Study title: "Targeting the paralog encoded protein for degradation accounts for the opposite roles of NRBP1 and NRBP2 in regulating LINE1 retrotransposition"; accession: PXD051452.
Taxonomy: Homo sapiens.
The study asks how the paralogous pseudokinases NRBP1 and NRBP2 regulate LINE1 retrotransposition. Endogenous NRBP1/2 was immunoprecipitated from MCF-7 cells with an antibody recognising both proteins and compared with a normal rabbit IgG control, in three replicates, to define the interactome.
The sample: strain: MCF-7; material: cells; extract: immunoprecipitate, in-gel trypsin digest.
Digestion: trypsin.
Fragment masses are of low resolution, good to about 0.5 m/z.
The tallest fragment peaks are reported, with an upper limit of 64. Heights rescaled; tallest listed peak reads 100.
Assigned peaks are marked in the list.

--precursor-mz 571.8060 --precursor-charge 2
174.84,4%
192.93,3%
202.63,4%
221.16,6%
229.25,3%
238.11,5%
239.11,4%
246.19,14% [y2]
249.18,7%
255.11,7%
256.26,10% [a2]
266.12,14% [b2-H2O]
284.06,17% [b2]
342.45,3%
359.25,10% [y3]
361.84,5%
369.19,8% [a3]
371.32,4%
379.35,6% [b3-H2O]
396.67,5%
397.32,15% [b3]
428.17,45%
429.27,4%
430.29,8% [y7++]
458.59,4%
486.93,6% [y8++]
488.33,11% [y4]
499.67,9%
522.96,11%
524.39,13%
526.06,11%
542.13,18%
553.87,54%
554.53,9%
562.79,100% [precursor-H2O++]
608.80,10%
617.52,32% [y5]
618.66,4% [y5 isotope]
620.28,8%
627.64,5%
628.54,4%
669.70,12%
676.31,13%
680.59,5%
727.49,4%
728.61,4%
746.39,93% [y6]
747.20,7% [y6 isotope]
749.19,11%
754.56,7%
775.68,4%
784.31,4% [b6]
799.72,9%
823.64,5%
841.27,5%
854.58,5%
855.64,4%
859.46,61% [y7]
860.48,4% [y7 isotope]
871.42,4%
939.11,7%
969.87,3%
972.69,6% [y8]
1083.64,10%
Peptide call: (+42.01)-QLLEEELAR
Estimated probability: 85%
Not ruled out: something unlisted (15%)
Modified residues: acetylation on the N-terminus | Formula: C49H83N13O18 | Calculated monoisotopic mass: 1141.5979 Da | Bonds covered: 7 of 8 | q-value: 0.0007 | Protein: Plectin (PLEC, Q15149) | Residues: 1867-1875 | Organism: Homo sapiens | Neutral mass: 1141.597 Da | Residues the ladder does not order: A8-R9